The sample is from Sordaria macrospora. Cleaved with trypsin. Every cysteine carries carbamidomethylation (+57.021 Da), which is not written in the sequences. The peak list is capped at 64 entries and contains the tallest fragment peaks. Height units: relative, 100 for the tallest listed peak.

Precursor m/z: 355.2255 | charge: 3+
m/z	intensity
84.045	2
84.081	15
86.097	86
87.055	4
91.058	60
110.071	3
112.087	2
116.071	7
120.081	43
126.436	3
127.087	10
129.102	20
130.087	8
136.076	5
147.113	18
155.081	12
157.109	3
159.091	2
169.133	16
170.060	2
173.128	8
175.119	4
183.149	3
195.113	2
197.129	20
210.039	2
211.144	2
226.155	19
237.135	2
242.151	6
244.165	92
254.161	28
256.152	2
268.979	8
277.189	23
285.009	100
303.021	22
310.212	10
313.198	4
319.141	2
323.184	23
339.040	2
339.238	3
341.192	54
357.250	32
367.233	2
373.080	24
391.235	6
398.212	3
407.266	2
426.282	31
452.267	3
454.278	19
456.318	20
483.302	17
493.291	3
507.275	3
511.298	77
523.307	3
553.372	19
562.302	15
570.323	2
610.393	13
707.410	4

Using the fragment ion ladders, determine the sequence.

With a charge of 3+, the precursor at m/z 355.2255 amounts to 1062.655 Da as a neutral molecule.

Beginning at water plus a proton (19.018), read the y ions from the C-terminus:
y1 147.113: +128.095 = K
y2 244.165: +97.052 = P
y3 357.250: +113.085 = L/I
y4 456.318: +99.068 = V
y5 553.372: +97.054 = P
y6 610.393: +57.021 = G
Remaining mass between the last y ion and MH+: 453.27 = a gap that this step does not resolve

Series: b; read from: N-terminus; start: a proton (1.007):
b2 254.161: +253.154 = tentatively P + R, order unknown
b3 341.192: +87.031 = S
b4 454.278: +113.086 = L/I
b5 511.298: +57.020 = G

The steps fix {253.154}SLGPVLPK, where a mass stands for residues that they leave open. Mass does not tell L from I, so L stands for either.

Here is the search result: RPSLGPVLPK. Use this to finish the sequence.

253.154: RP, 253.154 by calculation
Calculated mass 1062.655 Da; observed 1062.655 Da.

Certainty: firm
Identified fragments:
84.081 → imm. K-NH3
86.097 → imm. L/I
112.087 → imm. R-NH3
127.087 → internal GP-CO
129.102 → y(1)-H2O
130.087 → y(1)-NH3
147.113 → y(1)
155.081 → internal GP
169.133 → internal PV-CO
183.149 → internal LP-CO
197.129 → internal PV
211.144 → internal LP
226.155 → y(2)-H2O
237.135 → b(2)-NH3
244.165 → y(2)
254.161 → b(2)
256.152 → b(5)++
277.189 → y(5)++
310.212 → internal PVL
313.198 → a(3)
323.184 → b(3)-H2O
339.238 → y(3)-H2O
341.192 → b(3)
357.250 → y(3)
367.233 → internal LGPV
407.266 → internal PVLP
426.282 → a(4)
454.278 → b(4)
456.318 → y(4)
483.302 → a(5)
493.291 → b(5)-H2O
511.298 → b(5)
553.372 → y(5)
610.393 → y(6)